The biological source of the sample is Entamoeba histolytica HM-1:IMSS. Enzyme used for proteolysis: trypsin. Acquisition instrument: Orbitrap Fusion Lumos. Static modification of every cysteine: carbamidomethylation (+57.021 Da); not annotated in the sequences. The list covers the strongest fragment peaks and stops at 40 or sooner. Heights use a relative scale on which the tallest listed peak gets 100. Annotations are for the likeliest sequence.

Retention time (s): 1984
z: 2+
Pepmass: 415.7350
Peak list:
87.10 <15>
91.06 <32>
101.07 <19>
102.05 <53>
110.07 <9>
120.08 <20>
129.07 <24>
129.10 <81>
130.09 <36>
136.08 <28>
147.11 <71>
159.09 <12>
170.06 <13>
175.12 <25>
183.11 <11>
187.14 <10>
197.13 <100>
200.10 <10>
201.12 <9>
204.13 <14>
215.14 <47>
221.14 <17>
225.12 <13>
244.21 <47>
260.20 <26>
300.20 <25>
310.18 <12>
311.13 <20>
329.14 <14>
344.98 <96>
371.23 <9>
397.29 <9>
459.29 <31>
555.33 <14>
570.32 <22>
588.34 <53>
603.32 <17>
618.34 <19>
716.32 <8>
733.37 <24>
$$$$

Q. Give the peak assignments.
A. y1 147.11; y2 260.20; y4 459.29; y5 588.34; y1-H2O 129.10; y1-NH3 130.09; y3-NH3 371.23; y5-H2O 570.32; b2-H2O 225.12; a1 102.05; a2 215.14; int(EAQ-H2O) 311.13; int(EAQ) 329.14; imm Q 101.07

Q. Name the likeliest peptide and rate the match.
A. EIEAQLK (prob. 98%)

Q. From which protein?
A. LIM zinc finger domain containing protein (EHI_001070, C4M1I7), residues 372 to 378.